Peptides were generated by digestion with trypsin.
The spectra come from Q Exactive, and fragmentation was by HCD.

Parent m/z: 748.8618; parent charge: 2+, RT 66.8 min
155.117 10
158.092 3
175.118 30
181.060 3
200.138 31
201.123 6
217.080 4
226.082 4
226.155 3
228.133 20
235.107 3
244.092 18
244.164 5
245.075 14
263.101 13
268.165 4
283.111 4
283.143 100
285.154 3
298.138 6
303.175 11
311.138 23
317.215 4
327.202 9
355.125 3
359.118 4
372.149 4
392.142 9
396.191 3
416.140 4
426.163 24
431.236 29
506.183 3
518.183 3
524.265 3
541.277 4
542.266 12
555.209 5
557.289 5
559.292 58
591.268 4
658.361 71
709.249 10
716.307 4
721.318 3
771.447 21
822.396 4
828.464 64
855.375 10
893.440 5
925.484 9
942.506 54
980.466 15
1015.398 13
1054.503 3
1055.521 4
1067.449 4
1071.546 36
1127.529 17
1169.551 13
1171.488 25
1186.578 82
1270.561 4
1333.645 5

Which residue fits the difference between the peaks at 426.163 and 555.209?
That is a gap of 129.046, so it matches glutamate (E) (residue mass 129.043).

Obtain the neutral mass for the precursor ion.
M = (m/z − 1.00728) × 2 = 1495.709 Da.

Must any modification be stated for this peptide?
No, there is none to report.

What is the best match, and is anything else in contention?
YFDENGLVQQQR
Confidence: high

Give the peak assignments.
y1-NH3 158.092
y1 175.118
internal-DE-CO 217.080
internal-EN-H2O 226.082
internal-FD-CO 235.107
internal-EN 244.092
internal-DE 245.075
internal-FD 263.101
a2 283.143
internal-NGL 285.154
y2 303.175
b2 311.138
internal-DEN 359.118
internal-FDE 392.142
internal-DENG 416.140
b3 426.163
y3 431.236
internal-FDEN 506.183
y4-NH3 542.266
b4 555.209
y4 559.292
y5 658.361
b6-NH3 709.249
y6 771.447
y7 828.464
y8-NH3 925.484
y8 942.506
y9 1071.546
y10-NH3 1169.551
y10 1186.578
y11 1333.645
Probable co-eluting peptide: NLVGVC(cam)YTEDEAK (2+, m/z 749.35): b2 228.133, b3 327.202, y7 855.375, y8 1015.398, y10 1171.488, y11 1270.561